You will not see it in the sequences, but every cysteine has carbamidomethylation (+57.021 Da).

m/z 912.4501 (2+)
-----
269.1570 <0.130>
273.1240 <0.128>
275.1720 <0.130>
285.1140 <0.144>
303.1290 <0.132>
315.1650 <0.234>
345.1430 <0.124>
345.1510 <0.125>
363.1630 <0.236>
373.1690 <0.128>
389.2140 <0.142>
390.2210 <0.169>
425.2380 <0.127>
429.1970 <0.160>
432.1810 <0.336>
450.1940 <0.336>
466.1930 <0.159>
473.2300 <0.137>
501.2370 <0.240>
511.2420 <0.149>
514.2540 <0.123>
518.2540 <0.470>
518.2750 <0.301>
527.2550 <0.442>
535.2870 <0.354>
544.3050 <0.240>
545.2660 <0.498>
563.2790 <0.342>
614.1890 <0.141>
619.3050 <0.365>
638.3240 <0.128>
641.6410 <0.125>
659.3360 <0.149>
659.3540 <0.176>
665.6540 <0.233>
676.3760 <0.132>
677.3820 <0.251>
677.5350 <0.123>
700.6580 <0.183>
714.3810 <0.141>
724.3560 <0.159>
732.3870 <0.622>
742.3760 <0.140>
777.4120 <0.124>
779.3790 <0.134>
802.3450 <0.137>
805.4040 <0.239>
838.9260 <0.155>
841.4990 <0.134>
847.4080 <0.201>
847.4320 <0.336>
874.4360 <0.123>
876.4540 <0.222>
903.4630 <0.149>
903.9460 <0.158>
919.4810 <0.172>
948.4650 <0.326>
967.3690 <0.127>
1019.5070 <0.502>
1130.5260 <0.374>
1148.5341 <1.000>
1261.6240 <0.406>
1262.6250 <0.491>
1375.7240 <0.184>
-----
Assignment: FTNSLLEATDLTENQK
Confidence: firm, 99%
Modifications: none; Elemental formula: C78H126N20O30; Calculated monoisotopic mass: 1822.8949 Da; Precursor error: -5.1 ppm; Intensity explained: 63%; Bond coverage: 13 of 15; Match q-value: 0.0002; Observed mass: 1822.886 Da; Stretches of unproven order: T2-N3, Q15-K16
Marked peaks: y2 (275.1720) | int. TNS (303.1290) | int. NSL (315.1650) | b3-H2O (345.1510) | b3 (363.1630) | y3 (389.2140) | b4-H2O (432.1810) | b4 (450.1940) | y4-NH3 (501.2370) | y4 (518.2540) | a5 (535.2870) | b5-H2O (545.2660) | b5 (563.2790) | y5 (619.3050) | b6-NH3 (659.3360) | b6 (676.3760) | y6-H2O (714.3810) | y6 (732.3870) | a7 (777.4120) | y14-H2O 2+ (779.3790) | b7 (805.4040) | y15 2+ (838.9260) | y7 (847.4080) | b8 (876.4540) | precursor-H2O 2+ (903.4630) | precursor-NH3 2+ (903.9460) | y8 (948.4650) | y9 (1019.5070) | y10-H2O (1130.5260) | y10 (1148.5341) | y11 (1261.6240) | y11 isotope (1262.6250)

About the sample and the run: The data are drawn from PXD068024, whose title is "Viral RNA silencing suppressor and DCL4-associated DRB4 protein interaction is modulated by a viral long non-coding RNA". The sample comes from Nicotiana benthamiana. Sample details: material: leaf; treatment: TurboID-EYFP-p14 (bait); extract: streptavidin enrichment of biotinylated proteins; dose: 200 µM biotin; time: 40 h post-infiltration plus 6 h biotin; method: timsTOF Pro 2, DDA. Proteolysis was carried out with trypsin.